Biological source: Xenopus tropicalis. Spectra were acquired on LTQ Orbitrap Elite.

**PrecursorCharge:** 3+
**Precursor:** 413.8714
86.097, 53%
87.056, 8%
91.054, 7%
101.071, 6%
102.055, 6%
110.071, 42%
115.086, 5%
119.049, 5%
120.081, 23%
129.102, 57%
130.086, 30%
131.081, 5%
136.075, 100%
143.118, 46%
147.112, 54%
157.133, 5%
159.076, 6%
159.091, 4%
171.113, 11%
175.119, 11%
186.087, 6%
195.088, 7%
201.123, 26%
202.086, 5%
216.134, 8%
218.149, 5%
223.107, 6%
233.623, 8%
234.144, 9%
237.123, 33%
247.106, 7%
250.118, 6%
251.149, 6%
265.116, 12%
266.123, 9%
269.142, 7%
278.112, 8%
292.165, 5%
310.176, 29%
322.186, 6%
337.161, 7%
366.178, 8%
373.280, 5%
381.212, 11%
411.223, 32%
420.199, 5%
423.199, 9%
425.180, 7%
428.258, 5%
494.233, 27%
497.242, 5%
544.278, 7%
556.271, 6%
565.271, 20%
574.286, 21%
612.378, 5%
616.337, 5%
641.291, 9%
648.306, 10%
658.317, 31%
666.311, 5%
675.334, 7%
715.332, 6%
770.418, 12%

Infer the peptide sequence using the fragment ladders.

The precursor is at m/z 413.8714, its charge is 3+, and its neutral mass is 1238.592 Da.

Series: y; read from: C-terminus; start: water plus a proton (19.018):
y1 147.112: +128.094 = K
y2 310.176: +163.064 = Y
y3 411.223: +101.047 = T
y4 574.286: +163.063 = Y
y5 675.334: +101.048 = T
From the final y ion to the whole peptide (MH+): 564.27 = a gap, left open

b series read N-terminus first; origin at a proton (1.007):
b? 366.178: +365.171 = a gap, left open
b? 423.199: +57.021 = G
b? 494.233: +71.034 = A
b? 565.271: +71.038 = A

Reading, N- to C-terminus: (365.171 Da)GAATYTYK (unresolved stretches are given as masses).

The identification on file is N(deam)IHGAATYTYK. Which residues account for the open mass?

365.171 = N(deam)IH (calculated 365.170)
Total: 1238.593 Da calculated, 1238.592 Da from the precursor.

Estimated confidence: 0.99
Interpreted peaks: 86.097 L/I immonium | 110.071 H immonium | 129.102 y1-H2O | 130.086 y1-NH3 | 136.075 Y immonium | 147.112 y1 | 195.088 internal HG | 201.123 a2 | 237.123 internal TY-CO | 247.106 internal TY-H2O | 251.149 internal IH | 265.116 internal TY | 266.123 internal HGA | 292.165 y2-H2O | 310.176 y2 | 337.161 internal HGAA | 366.178 b3 | 411.223 y3 | 423.199 b4 | 494.233 b5 | 497.242 y9-H2O²⁺ | 556.271 y4-H2O | 565.271 b6 | 574.286 y4 | 648.306 b7-H2O | 675.334 y5